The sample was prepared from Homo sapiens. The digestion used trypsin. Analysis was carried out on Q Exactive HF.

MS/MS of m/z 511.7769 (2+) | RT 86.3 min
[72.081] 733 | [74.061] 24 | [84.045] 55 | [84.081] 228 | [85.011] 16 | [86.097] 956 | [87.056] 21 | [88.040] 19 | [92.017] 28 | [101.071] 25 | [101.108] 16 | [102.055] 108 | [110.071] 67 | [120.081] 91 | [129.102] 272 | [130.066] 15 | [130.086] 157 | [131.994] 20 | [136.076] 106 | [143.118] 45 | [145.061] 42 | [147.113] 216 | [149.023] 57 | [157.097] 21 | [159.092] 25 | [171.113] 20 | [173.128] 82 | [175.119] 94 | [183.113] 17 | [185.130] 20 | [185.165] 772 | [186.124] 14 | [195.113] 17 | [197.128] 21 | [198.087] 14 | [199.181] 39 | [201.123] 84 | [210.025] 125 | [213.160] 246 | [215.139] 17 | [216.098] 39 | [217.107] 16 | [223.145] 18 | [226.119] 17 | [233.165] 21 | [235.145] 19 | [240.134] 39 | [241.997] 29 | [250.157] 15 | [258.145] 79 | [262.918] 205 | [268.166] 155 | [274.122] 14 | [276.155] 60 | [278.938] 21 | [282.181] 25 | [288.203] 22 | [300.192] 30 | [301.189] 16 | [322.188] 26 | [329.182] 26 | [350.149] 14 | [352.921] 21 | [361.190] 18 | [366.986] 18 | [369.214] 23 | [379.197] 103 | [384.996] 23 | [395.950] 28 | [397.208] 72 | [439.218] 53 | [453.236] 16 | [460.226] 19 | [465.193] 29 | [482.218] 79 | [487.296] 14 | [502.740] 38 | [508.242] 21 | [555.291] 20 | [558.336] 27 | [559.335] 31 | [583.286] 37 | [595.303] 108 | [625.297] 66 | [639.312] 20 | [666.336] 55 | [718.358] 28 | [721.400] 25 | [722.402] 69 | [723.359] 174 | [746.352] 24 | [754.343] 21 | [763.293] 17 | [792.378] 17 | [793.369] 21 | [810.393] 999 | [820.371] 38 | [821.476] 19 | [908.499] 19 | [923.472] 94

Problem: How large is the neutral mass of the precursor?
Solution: A neutral mass of 1021.539 Da follows from (m/z − 1.00728) × 2.

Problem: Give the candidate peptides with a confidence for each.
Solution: VLSGALC(+57.02)FR
Confidence in the match: near certain
Other possibilities: none found

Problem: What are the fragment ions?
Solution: y1 (175.119); y2 (322.188); y3 (482.218); y4 (595.303); y5 (666.336); y6 (723.359); y7 (810.393); y8 (923.472); b2 (213.160); b3 (300.192); y3-NH3 (465.193); y7-H2O (792.378); y7-NH3 (793.369); y8-H2O(2+) (453.236); b3-H2O (282.181); a2 (185.165); SG internal (145.061); LS-CO internal (173.128); LS-H2O internal (183.113); AL internal (185.130); SGA-H2O internal (198.087); LS internal (201.123); SGA internal (216.098); LSG-H2O internal (240.134); LSG internal (258.145); LC(+57.02) internal (274.122); LSGA internal (329.182); immonium V (72.081); immonium L/I (86.097); immonium F (120.081)

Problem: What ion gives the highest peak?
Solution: Ion: y7. m/z: 810.393. Corresponds to the last 7 residues (SGALCFR), charge 1+.